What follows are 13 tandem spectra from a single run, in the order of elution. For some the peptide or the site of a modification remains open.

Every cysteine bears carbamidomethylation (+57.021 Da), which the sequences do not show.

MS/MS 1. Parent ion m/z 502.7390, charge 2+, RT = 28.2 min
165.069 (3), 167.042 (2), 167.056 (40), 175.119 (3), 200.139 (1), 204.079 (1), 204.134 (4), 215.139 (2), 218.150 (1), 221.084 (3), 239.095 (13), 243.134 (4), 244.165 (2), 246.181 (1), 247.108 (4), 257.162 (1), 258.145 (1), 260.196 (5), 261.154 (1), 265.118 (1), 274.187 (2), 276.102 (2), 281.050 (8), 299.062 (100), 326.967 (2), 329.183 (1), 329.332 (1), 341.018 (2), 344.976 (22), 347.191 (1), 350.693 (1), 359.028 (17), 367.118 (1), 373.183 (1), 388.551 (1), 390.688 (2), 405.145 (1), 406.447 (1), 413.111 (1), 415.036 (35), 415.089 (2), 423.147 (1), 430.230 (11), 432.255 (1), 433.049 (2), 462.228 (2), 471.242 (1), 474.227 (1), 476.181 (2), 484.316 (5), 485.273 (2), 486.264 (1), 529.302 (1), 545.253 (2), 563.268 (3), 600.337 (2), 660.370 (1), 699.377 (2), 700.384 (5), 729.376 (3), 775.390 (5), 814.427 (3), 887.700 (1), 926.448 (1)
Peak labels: y2 204.134, b2 276.102, b3 405.145, y4 430.230, b4 476.181, y5 529.302, y6 600.337, y7 729.376
Sequence: M[+15.9949]QEAVPEGK, probability 0.65 / none of these, probability 0.35
Precursor neutral mass: 1003.463 Da

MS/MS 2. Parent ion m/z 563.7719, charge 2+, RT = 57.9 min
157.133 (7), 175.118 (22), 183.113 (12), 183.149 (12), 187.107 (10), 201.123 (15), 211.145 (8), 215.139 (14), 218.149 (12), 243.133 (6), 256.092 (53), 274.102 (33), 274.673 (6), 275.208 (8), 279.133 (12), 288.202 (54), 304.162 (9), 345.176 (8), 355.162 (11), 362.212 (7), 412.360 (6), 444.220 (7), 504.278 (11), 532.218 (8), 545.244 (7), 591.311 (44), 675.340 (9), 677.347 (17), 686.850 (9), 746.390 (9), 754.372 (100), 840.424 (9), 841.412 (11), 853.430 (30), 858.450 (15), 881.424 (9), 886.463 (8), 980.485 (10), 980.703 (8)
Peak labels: y1 175.118, b3-H2O 256.092, b3 274.102, y2 288.202, b4-H2O 355.162, y4 504.278, y5 591.311, y6 754.372, y7 853.430
Sequence: GSEVYSTDLR, probability 0.99
Mods: none
Calculated mass: 1125.5302 Da
Backbone bonds with an ion: 6 of 9
Precursor neutral mass: 1125.529 Da

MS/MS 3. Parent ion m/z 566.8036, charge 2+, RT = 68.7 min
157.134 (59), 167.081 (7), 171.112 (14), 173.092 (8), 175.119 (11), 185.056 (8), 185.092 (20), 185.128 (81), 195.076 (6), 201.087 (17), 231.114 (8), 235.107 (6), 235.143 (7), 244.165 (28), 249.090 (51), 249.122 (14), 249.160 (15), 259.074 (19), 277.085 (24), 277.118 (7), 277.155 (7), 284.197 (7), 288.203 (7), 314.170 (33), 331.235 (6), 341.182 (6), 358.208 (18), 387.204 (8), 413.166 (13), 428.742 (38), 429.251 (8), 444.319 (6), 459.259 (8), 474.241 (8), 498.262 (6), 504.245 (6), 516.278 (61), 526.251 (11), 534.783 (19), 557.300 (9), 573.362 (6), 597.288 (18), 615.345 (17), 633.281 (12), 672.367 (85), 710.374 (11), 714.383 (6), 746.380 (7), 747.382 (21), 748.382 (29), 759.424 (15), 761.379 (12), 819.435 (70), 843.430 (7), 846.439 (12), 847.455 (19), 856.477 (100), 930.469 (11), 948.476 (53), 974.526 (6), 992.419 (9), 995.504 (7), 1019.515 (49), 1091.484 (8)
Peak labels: a2 157.134, int(AE-CO) 173.092, b2 185.128, int(AE) 201.087, y2 244.165, int(EF-CO) 249.122, int(EF) 277.118, b3 314.170, y3-NH3 341.182, y3 358.208, y4 459.259, y5-H2O 498.262, y5 516.278, y6 615.345, y7 672.367, y8 819.435, y9-H2O 930.469, y9 948.476, y10 1019.515
Sequence: IAEFGVGTNPK, probability 0.99
Mods: none
Calculated mass: 1131.5924 Da
Backbone bonds with an ion: 9 of 10
Precursor neutral mass: 1131.593 Da

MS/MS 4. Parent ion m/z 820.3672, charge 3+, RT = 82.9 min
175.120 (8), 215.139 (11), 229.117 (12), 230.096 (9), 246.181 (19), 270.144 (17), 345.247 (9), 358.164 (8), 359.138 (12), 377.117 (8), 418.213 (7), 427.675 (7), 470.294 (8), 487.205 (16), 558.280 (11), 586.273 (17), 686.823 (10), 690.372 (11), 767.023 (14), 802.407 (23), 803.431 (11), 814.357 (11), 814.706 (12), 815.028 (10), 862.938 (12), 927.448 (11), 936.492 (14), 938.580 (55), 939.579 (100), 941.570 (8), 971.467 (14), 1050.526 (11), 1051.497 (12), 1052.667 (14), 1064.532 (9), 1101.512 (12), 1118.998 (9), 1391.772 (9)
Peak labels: a2 230.096, y2 246.181, y3 345.247, b3 359.138, y11^2 690.372, y19^3 767.023, p-H2O^3 814.357, p-NH3^3 814.706, y14^2 862.938, y15^2 927.448, y7 936.492, y8 1064.532, y18^2 1101.512
Sequence: CPTCSESEETTIQHQYYVVK, probability 0.90
Mods: only the fixed ones
Calculated mass: 2458.0781 Da
Backbone bonds with an ion: 10 of 19
Precursor neutral mass: 2458.080 Da

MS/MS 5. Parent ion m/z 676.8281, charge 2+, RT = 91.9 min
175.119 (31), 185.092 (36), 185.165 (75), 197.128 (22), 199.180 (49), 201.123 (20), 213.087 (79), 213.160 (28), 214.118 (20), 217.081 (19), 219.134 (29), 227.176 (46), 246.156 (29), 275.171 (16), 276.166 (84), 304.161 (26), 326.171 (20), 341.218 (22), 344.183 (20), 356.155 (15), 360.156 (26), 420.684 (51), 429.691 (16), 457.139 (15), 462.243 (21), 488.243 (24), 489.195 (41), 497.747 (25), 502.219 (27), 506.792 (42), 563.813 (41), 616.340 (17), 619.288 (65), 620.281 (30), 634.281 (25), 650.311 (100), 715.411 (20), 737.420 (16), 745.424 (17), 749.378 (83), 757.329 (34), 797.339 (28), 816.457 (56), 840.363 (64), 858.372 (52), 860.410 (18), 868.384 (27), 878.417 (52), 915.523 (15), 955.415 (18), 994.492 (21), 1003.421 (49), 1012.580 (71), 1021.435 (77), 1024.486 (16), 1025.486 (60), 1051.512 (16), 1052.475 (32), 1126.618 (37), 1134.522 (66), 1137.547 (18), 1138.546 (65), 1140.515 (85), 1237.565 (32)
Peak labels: y2-H2O 201.123, y2 219.134, b8-H2O^2 420.684, b8^2 429.691, b9-H2O^2 502.219, b7 757.329, b8-H2O 840.363, b8 858.372, b9-H2O 1003.421, b9 1021.435, b10 1134.522
Sequence: AEHGAYQTYLLS, probability 0.75 / none of these, probability 0.25
Precursor neutral mass: 1351.642 Da

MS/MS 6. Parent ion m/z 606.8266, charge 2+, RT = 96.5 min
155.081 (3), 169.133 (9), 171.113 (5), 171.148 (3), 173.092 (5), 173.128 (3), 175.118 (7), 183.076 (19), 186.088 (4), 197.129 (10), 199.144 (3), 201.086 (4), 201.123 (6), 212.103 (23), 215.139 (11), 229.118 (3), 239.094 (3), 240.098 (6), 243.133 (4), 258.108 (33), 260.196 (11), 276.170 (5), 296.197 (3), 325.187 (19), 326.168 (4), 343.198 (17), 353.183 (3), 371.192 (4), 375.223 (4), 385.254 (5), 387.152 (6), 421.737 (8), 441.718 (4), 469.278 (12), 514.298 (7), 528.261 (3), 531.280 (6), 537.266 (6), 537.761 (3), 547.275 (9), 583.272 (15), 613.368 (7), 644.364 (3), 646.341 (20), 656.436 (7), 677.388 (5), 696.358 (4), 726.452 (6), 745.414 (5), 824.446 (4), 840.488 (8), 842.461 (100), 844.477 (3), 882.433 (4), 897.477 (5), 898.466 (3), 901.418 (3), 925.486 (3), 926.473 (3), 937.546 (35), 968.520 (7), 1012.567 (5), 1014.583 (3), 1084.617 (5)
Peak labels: int(PV-CO) 169.133, int(GI) 171.113, int(VV-CO) 171.148, a2 173.092, b2-H2O 183.076, int(PV) 197.129, int(VV) 199.144, b2 201.086, int(DI-CO) 201.123, int(DI) 229.118, b3-H2O 240.098, b3 258.108, y2 260.196, int(PVV) 296.197, a4 343.198, b4-H2O 353.183, b4 371.192, y3 375.223, int(VGDD) 387.152, y8^2 421.737, y9-H2O^2 469.278, y5 547.275, int(PVVGDD) 583.272, y6 646.341, y7 745.414, y8-H2O 824.446, y8 842.461, y9-H2O 937.546, y10 1012.567
Sequence: EAGIPVVGDDIK, probability 0.99
Mods: none
Calculated mass: 1211.6398 Da
Backbone bonds with an ion: 8 of 11
Precursor neutral mass: 1211.639 Da

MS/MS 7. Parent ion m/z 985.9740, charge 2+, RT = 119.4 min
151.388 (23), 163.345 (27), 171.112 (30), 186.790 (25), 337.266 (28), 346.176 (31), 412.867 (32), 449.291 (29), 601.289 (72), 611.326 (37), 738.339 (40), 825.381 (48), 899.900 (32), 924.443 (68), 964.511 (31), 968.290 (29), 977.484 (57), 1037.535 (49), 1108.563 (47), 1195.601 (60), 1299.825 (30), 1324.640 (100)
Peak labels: b2 171.112, y6 601.289, y7 738.339, y8 825.381, y9 924.443, y10 1037.535, y11 1108.563, y12 1195.601, y13 1324.640
Sequence: IGTM[+15.9949]EVESALVSHPDVAEA, probability 0.99
Mods: oxidation on M4
Calculated mass: 1969.9303 Da
Backbone bonds with an ion: 9 of 18
Precursor neutral mass: 1969.933 Da

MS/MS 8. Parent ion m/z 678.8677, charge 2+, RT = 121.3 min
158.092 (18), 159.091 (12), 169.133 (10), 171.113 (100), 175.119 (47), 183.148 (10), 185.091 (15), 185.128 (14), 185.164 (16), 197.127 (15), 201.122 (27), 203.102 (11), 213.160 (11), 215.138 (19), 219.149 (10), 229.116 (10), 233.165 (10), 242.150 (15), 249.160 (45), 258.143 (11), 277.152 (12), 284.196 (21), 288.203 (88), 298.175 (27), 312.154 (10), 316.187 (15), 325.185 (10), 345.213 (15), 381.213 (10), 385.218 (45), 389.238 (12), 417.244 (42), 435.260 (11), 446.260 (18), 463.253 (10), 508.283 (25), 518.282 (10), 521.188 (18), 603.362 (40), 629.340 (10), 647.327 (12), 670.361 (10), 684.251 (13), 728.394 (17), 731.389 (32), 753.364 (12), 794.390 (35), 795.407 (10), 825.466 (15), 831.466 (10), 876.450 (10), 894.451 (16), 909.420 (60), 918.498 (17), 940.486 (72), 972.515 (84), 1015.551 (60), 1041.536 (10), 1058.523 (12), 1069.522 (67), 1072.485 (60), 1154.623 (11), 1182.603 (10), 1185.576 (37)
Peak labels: y1-NH3 158.092, y1 175.119, a2 201.122, b2 229.116, y2 288.203, int(PVD) 312.154, b3 385.218, y3 417.244, b5 629.340, p-NH3^2 670.361, y6 728.394, b7 825.466, b8 940.486, y8 972.515, a9 1041.536, b9 1069.522, a10 1154.623, b10 1182.603
Sequence: [+27.9949]-SLRPFPVDEIR, probability 0.80 / none of these, probability 0.20
Precursor neutral mass: 1355.721 Da

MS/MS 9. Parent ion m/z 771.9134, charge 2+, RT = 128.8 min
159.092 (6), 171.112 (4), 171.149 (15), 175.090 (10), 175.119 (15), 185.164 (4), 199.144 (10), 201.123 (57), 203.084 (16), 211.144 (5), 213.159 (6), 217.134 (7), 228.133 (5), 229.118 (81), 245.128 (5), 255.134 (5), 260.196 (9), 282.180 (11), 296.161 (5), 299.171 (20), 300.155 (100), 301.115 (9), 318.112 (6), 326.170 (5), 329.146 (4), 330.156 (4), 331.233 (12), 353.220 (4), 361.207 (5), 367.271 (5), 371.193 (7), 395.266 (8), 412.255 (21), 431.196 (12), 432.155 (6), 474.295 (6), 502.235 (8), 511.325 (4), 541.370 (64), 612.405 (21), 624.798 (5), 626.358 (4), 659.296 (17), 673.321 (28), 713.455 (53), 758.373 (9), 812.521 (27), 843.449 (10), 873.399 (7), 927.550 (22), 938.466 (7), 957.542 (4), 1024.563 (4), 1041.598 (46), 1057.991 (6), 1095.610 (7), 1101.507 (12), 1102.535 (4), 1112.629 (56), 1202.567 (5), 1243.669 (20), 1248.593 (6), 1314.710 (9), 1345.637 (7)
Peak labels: int(AM-CO) 175.090, a2 201.123, int(AM) 203.084, int(PL) 211.144, b2 229.118, y2 260.196, int(APL) 282.180, b3 300.155, int(AND) 301.115, int(NDV) 329.146, y3 331.233, int(APLA) 353.220, int(PLAI) 395.266, b4 431.196, int(MAND) 432.155, b5 502.235, y5 541.370, y6 612.405, y7 713.455, y8 812.521, y9 927.550, y10-NH3 1024.563, y10 1041.598, y11-NH3 1095.610, y11 1112.629, y12 1243.669, y13 1314.710
Sequence: DLAMANDVTAPLAIK, probability 0.99
Mods: none
Calculated mass: 1541.8123 Da
Backbone bonds with an ion: 11 of 14
Precursor neutral mass: 1541.812 Da

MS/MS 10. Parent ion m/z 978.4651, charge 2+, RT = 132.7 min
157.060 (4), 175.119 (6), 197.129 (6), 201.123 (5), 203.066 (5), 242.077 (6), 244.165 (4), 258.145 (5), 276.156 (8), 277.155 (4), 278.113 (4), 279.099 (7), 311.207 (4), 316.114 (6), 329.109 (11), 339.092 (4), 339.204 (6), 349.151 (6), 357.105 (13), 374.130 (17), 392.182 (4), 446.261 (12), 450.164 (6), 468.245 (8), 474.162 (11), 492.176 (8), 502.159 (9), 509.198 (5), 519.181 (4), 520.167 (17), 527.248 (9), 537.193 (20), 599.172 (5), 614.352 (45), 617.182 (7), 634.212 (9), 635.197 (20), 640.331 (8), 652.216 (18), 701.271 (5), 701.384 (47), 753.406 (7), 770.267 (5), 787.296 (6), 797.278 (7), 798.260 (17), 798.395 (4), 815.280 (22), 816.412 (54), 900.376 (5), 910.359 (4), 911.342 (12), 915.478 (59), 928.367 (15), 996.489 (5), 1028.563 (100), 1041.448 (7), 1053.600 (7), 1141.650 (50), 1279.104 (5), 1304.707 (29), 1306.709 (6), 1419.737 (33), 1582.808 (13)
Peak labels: b2 203.066, b3-H2O 242.077, y2-H2O 258.145, y2 276.156, int(YI) 277.155, int(NY) 278.113, int(YD) 279.099, int(PAGI) 339.204, b4-NH3 357.105, b4 374.130, int(DYI) 392.182, y4 446.261, int(GNYD) 450.164, int(PAGIE) 468.245, a5 509.198, b5-H2O 519.181, b5-NH3 520.167, b5 537.193, y6 614.352, b6-H2O 634.212, b6-NH3 635.197, b6 652.216, y7 701.384, b7-H2O 797.278, b7-NH3 798.260, y8-H2O 798.395, b7 815.280, y8 816.412, a8 900.376, b8-H2O 910.359, b8-NH3 911.342, y9 915.478, b8 928.367, y10 1028.563, b9 1041.448, y11 1141.650, y12 1304.707, y13 1419.737, y14 1582.808
Sequence: N[+0.9840]SGNYDYILVDSPAGIEK, probability 0.98
Mods: deamidation on N1
Calculated mass: 1954.9160 Da
Backbone bonds with an ion: 12 of 17
Precursor neutral mass: 1954.916 Da

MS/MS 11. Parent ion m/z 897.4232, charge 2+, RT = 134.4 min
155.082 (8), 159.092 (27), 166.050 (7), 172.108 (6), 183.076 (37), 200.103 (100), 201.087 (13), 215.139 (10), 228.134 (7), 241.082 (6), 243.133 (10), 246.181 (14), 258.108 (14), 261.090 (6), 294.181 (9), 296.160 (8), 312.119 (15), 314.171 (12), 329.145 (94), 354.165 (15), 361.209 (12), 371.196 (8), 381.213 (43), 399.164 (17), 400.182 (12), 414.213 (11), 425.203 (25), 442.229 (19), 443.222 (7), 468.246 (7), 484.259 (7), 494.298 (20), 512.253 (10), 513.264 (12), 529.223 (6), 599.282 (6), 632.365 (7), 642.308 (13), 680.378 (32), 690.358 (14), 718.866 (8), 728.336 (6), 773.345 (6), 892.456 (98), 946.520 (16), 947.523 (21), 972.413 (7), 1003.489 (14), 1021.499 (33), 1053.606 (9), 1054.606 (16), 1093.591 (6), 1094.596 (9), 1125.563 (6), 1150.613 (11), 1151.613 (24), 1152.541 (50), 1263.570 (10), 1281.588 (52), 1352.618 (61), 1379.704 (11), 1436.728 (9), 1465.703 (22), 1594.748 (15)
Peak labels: Imm-W 159.092, a2 172.108, b2-NH3 183.076, b2 200.103, int(AE) 201.087, int(EL-CO) 215.139, int(EL) 243.133, int(QE) 258.108, int(EM) 261.090, y2 294.181, int(ELA-H2O) 296.160, b3-NH3 312.119, int(ELA) 314.171, b3 329.145, y3 381.213, int(PDW) 399.164, b4-NH3 425.203, b4 442.229, y4 494.298, int(PDWI) 512.253, b5 513.264, int(PDWIS) 599.282, b6 642.308, y5 680.378, b7 773.345, y7 892.456, y8-H2O 1003.489, y8 1021.499, y9 1152.541, y10-H2O 1263.570, y10 1281.588, y11 1352.618, y12 1465.703, y13 1594.748
Sequence: AQELAEMEPDWISFK, probability 0.99
Mods: none
Calculated mass: 1792.8342 Da
Backbone bonds with an ion: 11 of 14
Precursor neutral mass: 1792.832 Da

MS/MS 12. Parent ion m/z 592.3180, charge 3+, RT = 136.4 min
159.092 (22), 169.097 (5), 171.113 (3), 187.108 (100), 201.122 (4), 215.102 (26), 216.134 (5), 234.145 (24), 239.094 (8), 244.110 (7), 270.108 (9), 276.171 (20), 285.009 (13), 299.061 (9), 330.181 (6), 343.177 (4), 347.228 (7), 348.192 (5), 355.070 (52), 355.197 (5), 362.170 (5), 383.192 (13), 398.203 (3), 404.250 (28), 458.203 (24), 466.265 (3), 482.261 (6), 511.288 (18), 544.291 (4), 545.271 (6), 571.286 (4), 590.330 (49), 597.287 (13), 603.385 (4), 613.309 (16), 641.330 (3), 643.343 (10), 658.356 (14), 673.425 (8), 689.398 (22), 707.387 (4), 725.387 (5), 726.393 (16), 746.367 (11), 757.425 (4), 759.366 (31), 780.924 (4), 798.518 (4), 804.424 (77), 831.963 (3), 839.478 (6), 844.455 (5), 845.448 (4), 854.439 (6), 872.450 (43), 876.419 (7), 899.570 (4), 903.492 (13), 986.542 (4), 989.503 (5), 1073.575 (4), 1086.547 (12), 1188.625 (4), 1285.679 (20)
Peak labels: Imm-W 159.092, int(GI) 171.113, a2 187.108, int(IS) 201.122, b2 215.102, y2-H2O 216.134, y2 234.145, int(WG) 244.110, int(PGD) 270.108, int(FK) 276.171, int(VWG) 343.177, y3 347.228, b3 362.170, int(PGDL) 383.192, int(KPGD) 398.203, y4 404.250, int(DVWG) 458.203, int(PGDLV) 482.261, y5 590.330, int(PGDLVD) 597.287, y12^2 643.343, y6 689.398, y13^2 707.387, b7 759.366, y14^2 780.924, y7 804.424, a8 844.455, b8-H2O 854.439, b8 872.450, y8 903.492, b10 1086.547, y11 1188.625, y12 1285.679
Sequence: DVFKPGDLVDVWGISK, probability 0.99
Mods: none
Calculated mass: 1773.9301 Da
Backbone bonds with an ion: 12 of 15
Precursor neutral mass: 1773.932 Da

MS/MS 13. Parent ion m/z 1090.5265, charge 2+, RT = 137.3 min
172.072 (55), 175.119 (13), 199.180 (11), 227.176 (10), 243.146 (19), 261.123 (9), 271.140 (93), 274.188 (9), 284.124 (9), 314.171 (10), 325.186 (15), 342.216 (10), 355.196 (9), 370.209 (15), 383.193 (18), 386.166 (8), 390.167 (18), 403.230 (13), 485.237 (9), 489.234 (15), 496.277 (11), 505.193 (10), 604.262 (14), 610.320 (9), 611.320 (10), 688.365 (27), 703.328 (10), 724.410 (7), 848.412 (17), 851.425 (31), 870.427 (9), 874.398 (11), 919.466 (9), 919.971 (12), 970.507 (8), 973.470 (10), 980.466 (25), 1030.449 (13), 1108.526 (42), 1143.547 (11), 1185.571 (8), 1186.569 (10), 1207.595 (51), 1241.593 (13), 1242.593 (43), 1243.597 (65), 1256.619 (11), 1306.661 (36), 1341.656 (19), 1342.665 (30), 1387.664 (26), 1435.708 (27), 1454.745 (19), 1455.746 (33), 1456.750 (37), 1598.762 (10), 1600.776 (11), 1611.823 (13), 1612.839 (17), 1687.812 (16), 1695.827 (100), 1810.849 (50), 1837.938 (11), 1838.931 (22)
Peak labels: b2 172.072, y1 175.119, a3 243.146, int(PY) 261.123, b3 271.140, y2 274.188, int(VVD) 314.171, a4 342.216, b4 370.209, int(PYE) 390.167, y3 403.230, b5 485.237, int(PYEV) 489.234, int(DPYE) 505.193, y6 688.365, y14^2 848.412, y7 851.425, b8 874.398, b9 973.470, y8 980.466, y9 1108.526, y10 1207.595, y11 1306.661, y12 1435.708, y13 1598.762, y14 1695.827, y15 1810.849
Sequence: GNVVDPYEVVQEYGLDEVR, probability 0.99
Mods: none
Calculated mass: 2179.0433 Da
Backbone bonds with an ion: 15 of 18
Precursor neutral mass: 2179.038 Da

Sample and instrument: Derived from Aquifex aeolicus. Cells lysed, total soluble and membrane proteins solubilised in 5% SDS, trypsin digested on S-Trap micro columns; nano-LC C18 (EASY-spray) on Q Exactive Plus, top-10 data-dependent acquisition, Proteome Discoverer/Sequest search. Sample conditions: strain: VF5; material: cells; medium: SME mineral medium with thiosulfate under H2/CO2; time: late exponential phase; extract: total protein extract (5% SDS), S-Trap digestion. The digestion used trypsin. Fragmentation used: HCD.